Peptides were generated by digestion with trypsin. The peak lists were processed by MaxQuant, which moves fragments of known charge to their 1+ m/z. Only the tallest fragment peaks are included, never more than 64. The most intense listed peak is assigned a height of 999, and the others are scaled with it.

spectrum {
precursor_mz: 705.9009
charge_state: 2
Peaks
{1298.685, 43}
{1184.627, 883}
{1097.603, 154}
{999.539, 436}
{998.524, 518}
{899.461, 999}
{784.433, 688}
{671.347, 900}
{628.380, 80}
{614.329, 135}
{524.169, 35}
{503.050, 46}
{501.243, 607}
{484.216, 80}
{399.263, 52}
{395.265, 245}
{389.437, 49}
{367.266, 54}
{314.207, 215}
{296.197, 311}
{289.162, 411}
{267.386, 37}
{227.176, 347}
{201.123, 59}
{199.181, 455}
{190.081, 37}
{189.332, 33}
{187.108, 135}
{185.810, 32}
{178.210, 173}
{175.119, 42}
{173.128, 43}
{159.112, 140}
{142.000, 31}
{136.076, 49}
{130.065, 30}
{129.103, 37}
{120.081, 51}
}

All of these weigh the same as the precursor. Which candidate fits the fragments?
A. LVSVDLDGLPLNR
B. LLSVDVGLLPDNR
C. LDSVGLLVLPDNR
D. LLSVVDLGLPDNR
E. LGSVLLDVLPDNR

Answer D: LLSVVDLGLPDNR. Ion types: b and y; matched: 4 for A, 10 for B, 4 for C, 12 for D and 4 for E.

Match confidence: almost certain, 99%
Explained peaks: 175.119 [y1]; 289.162 [y2]; 501.243 [y4]; 614.329 [y5]; 671.347 [y6]; 784.433 [y7]; 899.461 [y8]; 998.524 [y9]; 1097.603 [y10]; 1184.627 [y11]; 227.176 [b2]; 314.207 [b3]; 484.216 [y4-NH3]; 296.197 [b3-H2O]; 395.265 [b4-H2O]; 199.181 [a2]; 159.112 [int SV-CO]; 173.128 [int LS-CO]; 187.108 [int SV]; 201.123 [int LS]; 399.263 [int LSVV]